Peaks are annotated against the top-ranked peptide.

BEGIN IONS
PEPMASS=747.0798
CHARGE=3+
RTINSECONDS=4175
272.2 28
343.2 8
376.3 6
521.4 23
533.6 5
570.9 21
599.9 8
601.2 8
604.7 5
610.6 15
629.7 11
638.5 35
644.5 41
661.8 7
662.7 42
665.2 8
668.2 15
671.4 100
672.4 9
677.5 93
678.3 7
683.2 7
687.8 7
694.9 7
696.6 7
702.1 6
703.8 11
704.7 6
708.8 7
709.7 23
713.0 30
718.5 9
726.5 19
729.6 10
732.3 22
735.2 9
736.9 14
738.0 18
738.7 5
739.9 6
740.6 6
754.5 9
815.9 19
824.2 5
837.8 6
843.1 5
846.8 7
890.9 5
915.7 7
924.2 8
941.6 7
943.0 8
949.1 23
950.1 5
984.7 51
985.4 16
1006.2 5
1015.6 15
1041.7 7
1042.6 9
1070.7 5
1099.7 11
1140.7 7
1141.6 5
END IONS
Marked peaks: 272.2 y2 +PR, 343.2 y3 +A, 1042.6 y9, 1099.7 y10 +G, 754.5 b5, 1041.7 b8 +SEA, 1140.7 b9 +V, 570.9 b9^2, 713.0 b12^2 +GQV, 949.1 b16^2, 984.7 b17^2 +A, 1141.6 b9 13C
Peptide: (tmt)-AQVLLSEAVGQVQSQEAPR
Reliability: 90%
Modifications: a TMT 6/10/11-plex tag on the N-terminus
Theoretical neutral mass: 2238.2171 Da
Mass error: +0.2 ppm
Bond coverage: 7 of 18
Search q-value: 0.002
Precursor neutral mass: 2238.218 Da
Stretches of unproven order: A1-L5, S6-A8, Q11-V12, Q13-E16, P18-R19

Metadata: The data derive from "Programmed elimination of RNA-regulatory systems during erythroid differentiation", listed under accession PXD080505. The study covers Homo sapiens and Mus musculus. Experimental condition: material: sorted blood reticulocytes; method: TMT multiplexed, SPS-MS3 with FAIMS; fraction: BPRP fraction 08. For digestion, trypsin was used. Fragmentation was carried out by CID. Expect fragment mass errors of up to 0.5 m/z.